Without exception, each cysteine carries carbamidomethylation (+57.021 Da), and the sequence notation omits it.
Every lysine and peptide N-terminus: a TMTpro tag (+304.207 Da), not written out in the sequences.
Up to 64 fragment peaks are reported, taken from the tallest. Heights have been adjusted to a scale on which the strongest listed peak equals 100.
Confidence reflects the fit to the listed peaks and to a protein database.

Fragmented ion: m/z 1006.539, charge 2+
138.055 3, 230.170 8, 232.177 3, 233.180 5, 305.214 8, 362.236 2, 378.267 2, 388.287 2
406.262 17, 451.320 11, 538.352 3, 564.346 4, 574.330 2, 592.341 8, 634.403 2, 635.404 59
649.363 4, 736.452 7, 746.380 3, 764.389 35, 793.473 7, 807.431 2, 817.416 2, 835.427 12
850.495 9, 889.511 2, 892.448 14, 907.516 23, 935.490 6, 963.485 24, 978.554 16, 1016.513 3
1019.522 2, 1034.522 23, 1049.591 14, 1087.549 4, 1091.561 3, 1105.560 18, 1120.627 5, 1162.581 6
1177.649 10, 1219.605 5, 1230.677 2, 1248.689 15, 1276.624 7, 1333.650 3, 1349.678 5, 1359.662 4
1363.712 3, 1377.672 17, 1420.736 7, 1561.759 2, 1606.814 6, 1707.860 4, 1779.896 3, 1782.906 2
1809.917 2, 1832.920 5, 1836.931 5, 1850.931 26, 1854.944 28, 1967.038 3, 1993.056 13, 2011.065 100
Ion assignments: y1+ +K = 451.32; y2+ +S = 538.35; y3+ +P = 635.40; y4+ +T = 736.45; y5+ +G = 793.47; y6+ +G = 850.50; y7+ +G = 907.52; y8+ +A = 978.55; y9+ +A = 1049.59; y10+ +A = 1120.63; y11+ +G = 1177.65; y12+ +A = 1248.69; y13+ +D = 1363.71; y14+ +G = 1420.74; y15+ +W = 1606.81; b1+ +T = 406.26; b2+ +W = 592.34; b3+ +G = 649.36; b4+ +D = 764.39; b5+ +A = 835.43; b6+ +G = 892.45; b7+ +A = 963.49; b8+ +A = 1034.52; b9+ +A = 1105.56; b10+ +G = 1162.58; b11+ +G = 1219.61; b12+ +G = 1276.62; b13+ +T = 1377.67; b15+ +PS = 1561.76; y7-H2O+ = 889.51; y12-H2O+ = 1230.68; b2-H2O+ = 574.33; b4-H2O+ = 746.38; b5-H2O+ = 817.42; b8-H2O+ = 1016.51; b9-H2O+ = 1087.55; b13-H2O+ = 1359.66; a1+ = 378.27; a2+ = 564.35; a5+ = 807.43; a7+ = 935.49; a13+ = 1349.68; whole tag = 305.21
Putative peptide: TWGDAGAAAGGGTPSK
Est. probability: 99%
Chemical formula: C75[13C]14H140N20[15N]4O28
Theoretical neutral mass: 2011.0620 Da
Matched intensity: 66%
Bond coverage: 15 of 15
Protein's organism: Rattus norvegicus
Precursor neutral mass: 2011.063 Da
Stretches of unproven order: none

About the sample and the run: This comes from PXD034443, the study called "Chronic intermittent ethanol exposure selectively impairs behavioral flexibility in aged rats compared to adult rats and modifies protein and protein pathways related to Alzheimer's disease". The sample was taken from Rattus norvegicus. Conditions of this sample: material: hippocampus; time: aged (70 weeks old at start); tmt mix: ethanol gavage and water gavage rats; fraction: 4. Digestion protease: trypsin. Instrument for these spectra: Q Exactive HF.